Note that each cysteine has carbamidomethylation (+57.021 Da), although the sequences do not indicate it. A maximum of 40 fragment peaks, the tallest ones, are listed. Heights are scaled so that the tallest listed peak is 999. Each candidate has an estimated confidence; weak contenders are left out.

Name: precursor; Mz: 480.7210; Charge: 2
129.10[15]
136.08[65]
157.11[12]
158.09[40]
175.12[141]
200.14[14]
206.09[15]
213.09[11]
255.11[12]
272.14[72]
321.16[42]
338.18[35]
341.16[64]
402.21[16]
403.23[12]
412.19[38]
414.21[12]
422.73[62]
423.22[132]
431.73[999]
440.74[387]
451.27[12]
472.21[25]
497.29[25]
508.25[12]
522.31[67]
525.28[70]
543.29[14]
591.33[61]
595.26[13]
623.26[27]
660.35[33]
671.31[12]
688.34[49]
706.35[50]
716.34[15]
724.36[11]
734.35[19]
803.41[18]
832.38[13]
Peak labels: 136.08 is imm Y, 157.11 is y1-H2O, 158.09 is y1-NH3, 175.12 is y1, 255.11 is b2-NH3, 272.14 is b2, 321.16 is y2-NH3, 338.18 is y2, 341.16 is b3-H3PO4, 412.19 is b4-H3PO4, 431.73 is precursor-H3PO4++, 451.27 is y3, 472.21 is precursor-NH3++, 522.31 is y4, 525.28 is b5-H3PO4, 591.33 is y5-H3PO4, 595.26 is a5, 623.26 is b5, 688.34 is b6-H3PO4, 706.35 is y6-H3PO4
Candidates:
1. RDS(+79.97)ALYR	99%
Modified residues: phosphorylation on S3
Elemental formula: C37H62N13O15P
Calculated mass: 959.4226 Da
Precursor error: +5.0 ppm
Explained intensity: 69%
Protein: Junctional adhesion molecule C (JAM3, Q9BX67)
Location: 108-114
Species: Homo sapiens
Neutral mass: 959.427 Da

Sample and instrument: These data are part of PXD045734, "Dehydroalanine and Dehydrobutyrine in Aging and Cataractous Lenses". Organism: Homo sapiens. The sample: material: lens fiber cells; extract: urea-insoluble fraction; lens region: outer nucleus. Digestion: trypsin. For these measurements the instrument was Q Exactive and fragmentation was done by HCD.